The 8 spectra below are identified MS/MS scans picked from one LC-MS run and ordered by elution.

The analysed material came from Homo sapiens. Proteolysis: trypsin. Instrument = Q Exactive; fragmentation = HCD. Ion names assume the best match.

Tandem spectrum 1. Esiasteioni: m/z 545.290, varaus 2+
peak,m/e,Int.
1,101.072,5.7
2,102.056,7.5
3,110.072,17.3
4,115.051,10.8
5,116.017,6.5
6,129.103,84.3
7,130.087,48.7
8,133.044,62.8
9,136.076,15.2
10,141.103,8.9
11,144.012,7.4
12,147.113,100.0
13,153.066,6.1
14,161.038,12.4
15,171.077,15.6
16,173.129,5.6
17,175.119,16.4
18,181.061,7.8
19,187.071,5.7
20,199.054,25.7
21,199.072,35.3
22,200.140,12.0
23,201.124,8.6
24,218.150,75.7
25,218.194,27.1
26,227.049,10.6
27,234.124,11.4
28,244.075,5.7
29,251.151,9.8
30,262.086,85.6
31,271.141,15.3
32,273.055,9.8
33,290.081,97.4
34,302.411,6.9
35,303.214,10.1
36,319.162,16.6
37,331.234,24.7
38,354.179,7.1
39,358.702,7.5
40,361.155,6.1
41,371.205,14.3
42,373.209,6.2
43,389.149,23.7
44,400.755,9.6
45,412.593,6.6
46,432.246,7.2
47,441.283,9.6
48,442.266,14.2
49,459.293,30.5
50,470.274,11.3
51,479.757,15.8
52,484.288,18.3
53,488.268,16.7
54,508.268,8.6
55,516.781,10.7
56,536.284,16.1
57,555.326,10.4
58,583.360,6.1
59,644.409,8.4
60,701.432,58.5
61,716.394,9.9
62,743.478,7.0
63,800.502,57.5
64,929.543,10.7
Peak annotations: {"101.072": "immonium Q", "102.056": "immonium E", "129.103": "y1-H2O", "130.087": "y1-NH3", "133.044": "a1", "147.113": "y1", "200.140": "y2-H2O", "201.124": "y2-NH3", "218.150": "y2", "262.086": "a2", "290.081": "b2", "331.234": "y3", "361.155": "a3", "371.205": "int(K[GG]Q)", "389.149": "b3", "400.755": "y6^2", "441.283": "y4-H2O", "442.266": "y4-NH3", "459.293": "y4", "470.274": "int(VK[GG]Q)", "484.288": "int(K[GG]QI)", "536.284": "prec-H2O^2", "555.326": "int(K[GG]QIA)", "583.360": "int(VK[GG]QI)", "701.432": "y5", "800.502": "y6", "929.543": "y7"}
ID: C[Carbamidomethyl]EVK[GG]QIAK
Certainty: 0.99
Alternatives: none found
Molecular formula: C45H80N14O15S
Organism: Homo sapiens

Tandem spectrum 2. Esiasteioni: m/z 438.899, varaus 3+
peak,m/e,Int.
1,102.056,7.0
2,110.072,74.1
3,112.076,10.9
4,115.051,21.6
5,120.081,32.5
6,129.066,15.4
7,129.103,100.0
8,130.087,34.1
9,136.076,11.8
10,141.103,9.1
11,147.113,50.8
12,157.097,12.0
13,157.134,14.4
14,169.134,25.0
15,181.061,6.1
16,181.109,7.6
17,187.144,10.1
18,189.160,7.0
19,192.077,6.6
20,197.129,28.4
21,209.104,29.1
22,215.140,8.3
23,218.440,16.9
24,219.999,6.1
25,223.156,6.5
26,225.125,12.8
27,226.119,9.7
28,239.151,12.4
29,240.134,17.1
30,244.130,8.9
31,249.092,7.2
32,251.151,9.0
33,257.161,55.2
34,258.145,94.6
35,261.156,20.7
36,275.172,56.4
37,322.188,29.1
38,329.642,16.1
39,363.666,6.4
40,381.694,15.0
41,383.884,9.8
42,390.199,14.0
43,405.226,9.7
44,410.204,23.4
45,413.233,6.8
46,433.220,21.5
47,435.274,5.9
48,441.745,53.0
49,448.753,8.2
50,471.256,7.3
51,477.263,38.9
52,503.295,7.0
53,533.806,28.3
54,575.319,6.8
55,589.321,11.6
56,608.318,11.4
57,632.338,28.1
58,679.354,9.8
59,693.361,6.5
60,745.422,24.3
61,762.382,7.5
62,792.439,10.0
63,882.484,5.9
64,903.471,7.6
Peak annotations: {"110.072": "immonium H", "129.103": "y1-H2O", "130.087": "y1-NH3", "147.113": "y1", "181.109": "int(AH-CO)", "187.144": "int(TL-CO)", "197.129": "int(TL-H2O)", "209.104": "int(AH)", "215.140": "int(TL)", "223.156": "int(HI-CO)", "249.092": "b2", "251.151": "int(HI)", "257.161": "y2-H2O", "258.145": "y2-NH3", "275.172": "y2", "322.188": "int(LAH)", "390.199": "y3", "433.220": "prec-NH3^3", "435.274": "int(LAHI)", "441.745": "y6^2", "471.256": "int(IK[GG]D)", "477.263": "y7^2", "533.806": "y8^2", "575.319": "y9-H2O^2", "608.318": "int(HIK[GG]D)", "632.338": "y4", "745.422": "y5", "882.484": "y6"}
ID: M[Oxidation]TLAHIK[GG]DQK
Certainty: 0.99
Alternatives: none found
Molecular formula: C55H95N17O18S
Organism: Homo sapiens

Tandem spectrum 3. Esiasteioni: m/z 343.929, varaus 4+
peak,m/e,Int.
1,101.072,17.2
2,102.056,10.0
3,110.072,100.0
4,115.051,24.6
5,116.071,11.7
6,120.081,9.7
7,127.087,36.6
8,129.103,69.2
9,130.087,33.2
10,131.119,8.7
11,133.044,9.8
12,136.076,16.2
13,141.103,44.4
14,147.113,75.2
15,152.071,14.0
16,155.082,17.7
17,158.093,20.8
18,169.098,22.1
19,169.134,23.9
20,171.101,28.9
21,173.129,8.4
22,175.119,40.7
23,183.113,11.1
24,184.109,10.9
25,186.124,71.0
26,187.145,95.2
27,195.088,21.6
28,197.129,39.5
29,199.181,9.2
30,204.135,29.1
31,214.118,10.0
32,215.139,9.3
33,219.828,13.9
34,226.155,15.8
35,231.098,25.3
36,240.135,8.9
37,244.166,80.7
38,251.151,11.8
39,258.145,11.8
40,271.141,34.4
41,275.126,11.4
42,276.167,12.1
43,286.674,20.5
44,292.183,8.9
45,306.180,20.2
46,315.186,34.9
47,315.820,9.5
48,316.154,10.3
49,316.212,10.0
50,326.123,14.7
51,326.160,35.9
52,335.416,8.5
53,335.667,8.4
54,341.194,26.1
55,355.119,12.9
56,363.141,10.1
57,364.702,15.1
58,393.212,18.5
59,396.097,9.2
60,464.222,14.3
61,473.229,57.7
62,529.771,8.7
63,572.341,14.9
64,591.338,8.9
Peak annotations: {"110.072": "immonium H", "129.103": "y1-H2O", "130.087": "y1-NH3", "133.044": "immonium C(cam)", "147.113": "y1", "171.101": "y3^2", "186.124": "a2", "204.135": "y2", "214.118": "b2", "315.820": "y8^3", "316.154": "y8^3 iso1", "341.194": "y3", "355.119": "int(C[Carbamidomethyl]GH)", "364.702": "y6^2", "393.212": "y7^2", "473.229": "y8^2", "529.771": "y9^2", "591.338": "y5"}
ID: NVTLC[Carbamidomethyl]GHLHHGK
Certainty: 0.99
Alternatives: none found
Molecular formula: C58H93N21O16S
Organism: Homo sapiens

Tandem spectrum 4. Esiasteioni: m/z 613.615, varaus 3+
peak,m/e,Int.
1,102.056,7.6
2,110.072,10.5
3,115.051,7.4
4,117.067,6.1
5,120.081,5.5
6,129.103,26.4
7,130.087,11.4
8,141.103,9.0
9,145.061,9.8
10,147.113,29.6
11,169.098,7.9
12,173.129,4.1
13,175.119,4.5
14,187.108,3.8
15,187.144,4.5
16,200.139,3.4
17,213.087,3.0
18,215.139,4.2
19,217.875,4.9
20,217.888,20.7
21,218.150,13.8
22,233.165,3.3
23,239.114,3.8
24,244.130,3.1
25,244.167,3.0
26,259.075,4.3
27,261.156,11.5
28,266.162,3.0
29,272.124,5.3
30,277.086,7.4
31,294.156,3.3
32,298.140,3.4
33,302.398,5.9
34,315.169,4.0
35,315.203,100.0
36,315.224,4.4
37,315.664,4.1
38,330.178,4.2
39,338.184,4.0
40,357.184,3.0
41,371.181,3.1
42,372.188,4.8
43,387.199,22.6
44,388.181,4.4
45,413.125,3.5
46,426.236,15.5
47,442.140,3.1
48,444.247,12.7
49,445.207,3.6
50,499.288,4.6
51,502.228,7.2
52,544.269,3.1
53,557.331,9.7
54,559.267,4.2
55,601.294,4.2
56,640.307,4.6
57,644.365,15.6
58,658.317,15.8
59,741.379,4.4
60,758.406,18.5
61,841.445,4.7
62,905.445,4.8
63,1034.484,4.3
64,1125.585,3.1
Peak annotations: {"102.056": "immonium E", "117.067": "a2", "129.103": "y1-H2O", "130.087": "y1-NH3", "141.103": "int(PA-CO)", "145.061": "b2", "147.113": "y1", "169.098": "int(PA)", "200.139": "y2-H2O", "218.150": "y2", "259.075": "int(M[Oxidation]E-H2O)", "272.124": "int(DGV)", "277.086": "int(M[Oxidation]E)", "298.140": "int(EPA)", "315.169": "int(NSI)", "315.203": "y3", "387.199": "b3", "426.236": "y4-H2O", "444.247": "y4", "502.228": "b4", "557.331": "y5", "640.307": "b6-H2O", "644.365": "y6", "658.317": "b6", "741.379": "y7-NH3", "758.406": "y7", "841.445": "y8-CH4SO", "905.445": "y8", "1034.484": "y9"}
ID: SGK[GG]DGVM[Oxidation]EM[Oxidation]NSIEPAK
Certainty: 0.99
Alternatives: none found
Molecular formula: C73H123N21O30S2
Organism: Homo sapiens

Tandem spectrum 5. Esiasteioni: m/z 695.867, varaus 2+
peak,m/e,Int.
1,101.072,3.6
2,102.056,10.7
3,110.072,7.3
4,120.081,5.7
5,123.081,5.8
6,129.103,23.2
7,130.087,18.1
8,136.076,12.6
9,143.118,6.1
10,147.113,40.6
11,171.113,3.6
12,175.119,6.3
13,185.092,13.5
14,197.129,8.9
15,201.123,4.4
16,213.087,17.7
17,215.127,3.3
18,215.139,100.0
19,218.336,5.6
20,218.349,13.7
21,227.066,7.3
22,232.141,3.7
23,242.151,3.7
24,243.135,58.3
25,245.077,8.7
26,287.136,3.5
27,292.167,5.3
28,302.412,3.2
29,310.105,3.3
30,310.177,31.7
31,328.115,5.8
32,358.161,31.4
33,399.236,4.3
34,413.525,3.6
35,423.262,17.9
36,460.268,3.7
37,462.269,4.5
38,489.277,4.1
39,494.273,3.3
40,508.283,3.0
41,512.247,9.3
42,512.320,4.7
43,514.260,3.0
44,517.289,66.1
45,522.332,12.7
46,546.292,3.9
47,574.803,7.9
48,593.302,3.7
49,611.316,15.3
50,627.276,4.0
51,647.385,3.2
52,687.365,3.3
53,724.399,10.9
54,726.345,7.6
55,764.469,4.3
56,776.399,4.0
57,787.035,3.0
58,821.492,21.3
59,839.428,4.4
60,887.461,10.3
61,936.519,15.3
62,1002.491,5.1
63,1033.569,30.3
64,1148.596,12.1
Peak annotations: {"102.056": "immonium E", "129.103": "y1-H2O", "130.087": "y1-NH3", "136.076": "immonium Y", "147.113": "y1", "185.092": "int(DP-CO)", "213.087": "int(DP)", "215.139": "a2", "227.066": "int(ED-H2O)", "243.135": "b2", "245.077": "int(ED)", "292.167": "y2-H2O", "310.177": "y2", "328.115": "int(DPD)", "358.161": "b3", "399.236": "int(GK[GG]V)", "423.262": "y3", "508.283": "y8-H2O^2", "512.247": "int(PDGK[GG])", "512.320": "int(GK[GG]VL)", "514.260": "int(DGK[GG]V)", "517.289": "y8^2", "522.332": "y4", "574.803": "y9^2", "611.316": "int(PDGK[GG]V)", "724.399": "int(PDGK[GG]VL)", "764.469": "y5", "821.492": "y6", "936.519": "y7", "1033.569": "y8", "1148.596": "y9"}
ID: LEDPDGK[GG]VLYK
Certainty: 0.99
Alternatives: none found
Molecular formula: C62H99N15O21

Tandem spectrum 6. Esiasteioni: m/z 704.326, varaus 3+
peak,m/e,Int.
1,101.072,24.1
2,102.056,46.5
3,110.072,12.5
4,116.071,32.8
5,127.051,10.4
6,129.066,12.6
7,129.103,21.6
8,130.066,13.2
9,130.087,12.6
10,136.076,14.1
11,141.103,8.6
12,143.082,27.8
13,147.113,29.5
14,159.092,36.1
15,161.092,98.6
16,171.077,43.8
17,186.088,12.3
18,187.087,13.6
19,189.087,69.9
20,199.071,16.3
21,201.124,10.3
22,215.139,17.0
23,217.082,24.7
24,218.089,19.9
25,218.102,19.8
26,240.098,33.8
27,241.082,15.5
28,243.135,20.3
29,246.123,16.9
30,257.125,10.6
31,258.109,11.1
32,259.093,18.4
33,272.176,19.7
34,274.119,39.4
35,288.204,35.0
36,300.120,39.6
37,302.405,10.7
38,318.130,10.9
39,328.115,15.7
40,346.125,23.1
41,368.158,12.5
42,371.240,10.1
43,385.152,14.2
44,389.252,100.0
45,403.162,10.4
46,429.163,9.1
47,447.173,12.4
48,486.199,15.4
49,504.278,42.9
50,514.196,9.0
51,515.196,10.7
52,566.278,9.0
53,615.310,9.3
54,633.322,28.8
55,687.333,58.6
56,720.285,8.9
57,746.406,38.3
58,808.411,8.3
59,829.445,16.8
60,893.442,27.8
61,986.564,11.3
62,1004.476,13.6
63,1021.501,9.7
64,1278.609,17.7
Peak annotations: {"101.072": "immonium Q", "102.056": "immonium E", "129.103": "y1-H2O", "130.087": "y1-NH3", "147.113": "y1", "159.092": "immonium W", "161.092": "a2", "171.077": "b2-H2O", "189.087": "b2", "199.071": "int(SE-H2O)", "215.139": "int(IE-CO)", "217.082": "int(SE)", "240.098": "int(EQ-H2O)", "241.082": "int(EE-H2O)", "243.135": "int(IE)", "246.123": "int(SW-CO)", "257.125": "int(QQ)", "258.109": "int(EQ)", "259.093": "int(EE)", "274.119": "int(SW)", "300.120": "b3-H2O", "318.130": "b3", "328.115": "int(SEE-H2O)", "346.125": "int(SEE)", "371.240": "y2-H2O", "385.152": "int(ESW-H2O)", "389.252": "y2", "403.162": "int(ESW)", "429.163": "b4-H2O", "447.173": "b4", "504.278": "y3", "566.278": "y8-H2O^2", "615.310": "y4-H2O", "633.322": "y4", "720.285": "b6", "746.406": "y5", "829.445": "y6-CH4SO", "893.442": "y6", "1004.476": "y7-NH3", "1021.501": "y7", "1278.609": "y9"}
ID: TSEESWIEQQM[Oxidation]LEDK[GG]K
Certainty: 0.99
Alternatives: none found
Molecular formula: C88H139N23O35S
Organism: Homo sapiens

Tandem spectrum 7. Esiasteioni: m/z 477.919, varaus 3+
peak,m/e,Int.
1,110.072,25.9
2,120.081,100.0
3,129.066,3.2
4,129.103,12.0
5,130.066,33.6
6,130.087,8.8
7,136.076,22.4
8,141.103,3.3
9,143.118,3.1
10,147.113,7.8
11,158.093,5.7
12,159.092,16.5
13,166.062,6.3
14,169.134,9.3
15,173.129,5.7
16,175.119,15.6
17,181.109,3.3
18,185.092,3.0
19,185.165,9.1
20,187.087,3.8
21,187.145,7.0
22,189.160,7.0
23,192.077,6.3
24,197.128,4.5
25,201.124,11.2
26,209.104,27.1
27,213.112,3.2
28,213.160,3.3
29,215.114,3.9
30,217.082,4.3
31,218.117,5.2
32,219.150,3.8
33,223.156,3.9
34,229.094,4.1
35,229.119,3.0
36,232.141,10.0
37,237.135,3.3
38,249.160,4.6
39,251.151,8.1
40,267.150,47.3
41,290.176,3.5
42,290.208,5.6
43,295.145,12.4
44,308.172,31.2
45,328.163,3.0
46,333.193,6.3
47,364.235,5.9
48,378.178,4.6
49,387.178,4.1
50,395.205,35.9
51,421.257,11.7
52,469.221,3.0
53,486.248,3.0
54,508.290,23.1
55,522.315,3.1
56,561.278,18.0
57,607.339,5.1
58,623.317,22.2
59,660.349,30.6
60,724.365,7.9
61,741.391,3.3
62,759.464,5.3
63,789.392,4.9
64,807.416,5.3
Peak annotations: {"110.072": "immonium H", "136.076": "immonium Y", "158.093": "y1-NH3", "159.092": "immonium W", "175.119": "y1", "181.109": "a2", "209.104": "b2", "215.114": "y2-NH3", "232.141": "y2", "308.172": "b3", "378.178": "y3-NH3", "395.205": "y3", "421.257": "b4", "508.290": "y4", "607.339": "b5", "623.317": "y5", "724.365": "y6"}
ID: AHVLWTTDIYGR
Certainty: 0.99
Alternatives: none found
Molecular formula: C66H98N18O18
Organism: Homo sapiens

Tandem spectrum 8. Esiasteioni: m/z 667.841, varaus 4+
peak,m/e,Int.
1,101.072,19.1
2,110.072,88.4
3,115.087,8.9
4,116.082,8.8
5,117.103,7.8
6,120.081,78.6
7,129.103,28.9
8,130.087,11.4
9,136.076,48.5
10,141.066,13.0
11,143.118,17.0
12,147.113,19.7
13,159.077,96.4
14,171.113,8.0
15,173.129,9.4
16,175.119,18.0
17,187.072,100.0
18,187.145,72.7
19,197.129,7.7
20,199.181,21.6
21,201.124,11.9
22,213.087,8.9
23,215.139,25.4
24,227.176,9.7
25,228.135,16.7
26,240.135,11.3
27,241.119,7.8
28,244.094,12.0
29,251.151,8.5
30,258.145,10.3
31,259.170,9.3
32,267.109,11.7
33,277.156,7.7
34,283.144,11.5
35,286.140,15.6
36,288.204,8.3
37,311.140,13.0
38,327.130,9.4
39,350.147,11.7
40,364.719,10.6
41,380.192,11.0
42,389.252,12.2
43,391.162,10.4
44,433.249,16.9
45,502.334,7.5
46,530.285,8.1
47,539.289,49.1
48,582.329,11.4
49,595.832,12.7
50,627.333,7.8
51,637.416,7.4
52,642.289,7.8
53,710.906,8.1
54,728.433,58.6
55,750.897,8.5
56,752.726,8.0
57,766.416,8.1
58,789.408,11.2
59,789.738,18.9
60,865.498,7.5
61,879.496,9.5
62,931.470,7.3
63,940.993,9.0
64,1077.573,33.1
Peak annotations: {"101.072": "immonium Q", "110.072": "immonium H", "120.081": "immonium F", "129.103": "y1-H2O", "130.087": "y1-NH3", "136.076": "immonium Y", "143.118": "int(AV-CO)", "147.113": "y1", "159.077": "a2", "171.113": "int(AV)", "187.072": "b2", "213.087": "int(PD)", "228.135": "int(VQ)", "244.094": "int(QD)", "251.151": "int(LH)", "258.145": "a3", "267.109": "int(HE)", "277.156": "int(IY)", "283.144": "int(YF-CO)", "286.140": "b3", "311.140": "int(YF)", "350.147": "int(PDH)", "364.719": "y5^2", "380.192": "int(LHE)", "389.252": "y2", "391.162": "int(QDF)", "433.249": "y6^2", "502.334": "y3", "530.285": "y8-H2O^2", "539.289": "y8^2", "582.329": "int(PELK[GG])", "595.832": "y9^2", "627.333": "y14^3", "728.433": "y5", "750.897": "y11^2", "865.498": "y6", "1077.573": "y8"}
ID: DAVQDFLHEIYFLPDHPELK[GG]K
Certainty: 0.99
Alternatives: none found
Molecular formula: C124H182N30O36
Organism: Homo sapiens